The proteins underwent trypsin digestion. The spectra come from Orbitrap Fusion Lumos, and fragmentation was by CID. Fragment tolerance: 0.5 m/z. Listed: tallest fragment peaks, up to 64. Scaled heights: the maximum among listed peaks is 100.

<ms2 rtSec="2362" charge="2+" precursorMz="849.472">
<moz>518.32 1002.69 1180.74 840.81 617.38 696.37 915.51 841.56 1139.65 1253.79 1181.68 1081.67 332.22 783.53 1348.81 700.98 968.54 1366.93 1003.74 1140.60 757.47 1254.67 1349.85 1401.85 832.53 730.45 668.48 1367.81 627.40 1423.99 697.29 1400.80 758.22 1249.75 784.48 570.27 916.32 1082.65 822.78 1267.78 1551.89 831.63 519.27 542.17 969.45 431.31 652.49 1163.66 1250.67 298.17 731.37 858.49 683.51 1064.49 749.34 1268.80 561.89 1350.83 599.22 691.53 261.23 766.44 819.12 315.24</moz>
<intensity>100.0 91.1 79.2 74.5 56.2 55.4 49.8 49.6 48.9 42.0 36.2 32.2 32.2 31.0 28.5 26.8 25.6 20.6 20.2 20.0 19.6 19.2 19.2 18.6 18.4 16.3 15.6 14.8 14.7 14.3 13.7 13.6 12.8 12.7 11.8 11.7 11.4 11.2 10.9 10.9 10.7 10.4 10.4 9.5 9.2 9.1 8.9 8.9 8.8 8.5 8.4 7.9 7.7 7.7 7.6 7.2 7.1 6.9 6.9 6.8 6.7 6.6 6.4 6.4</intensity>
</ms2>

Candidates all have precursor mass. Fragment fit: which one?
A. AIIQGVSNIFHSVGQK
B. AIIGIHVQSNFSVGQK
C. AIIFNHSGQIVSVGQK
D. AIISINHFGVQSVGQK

C, which is AIIFNHSGQIVSVGQK. Compare the matched b and y ions: 15 for A, 14 for B, 27 for C and 14 for D.

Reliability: high
Peak labels: y3 332.22 | y4 431.31 | y5 518.32 | y6 617.38 | y7 730.45 | y8 858.49 | y9 915.51 | y10 1002.69 | y11 1139.65 | y11^2 570.27 | y12 1253.79 | y12^2 627.40 | y13 1400.80 | y13^2 700.98 | y14^2 757.47 | b3 298.17 | b6 696.37 | b7 783.53 | b9 968.54 | b10 1081.67 | b11 1180.74 | b12 1267.78 | b13 1366.93 | b14 1423.99 | b15 1551.89 | y3-17 315.24 | b5-17 542.17 | b7-17 766.44 | b10-17 1064.49 | b11-17 1163.66 | b12-18 1249.75 | b13-18 1348.81 | a6 668.48 | parent-18^2 840.81 | y5+i 519.27 | b6+i 697.29 | y7+i 731.37 | b7+i 784.48 | y9+i 916.32 | b9+i 969.45 | y10+i 1003.74 | b10+i 1082.65 | y11+i 1140.60 | b11+i 1181.68 | y12+i 1254.67 | b12+i 1268.80 | b13+i 1367.81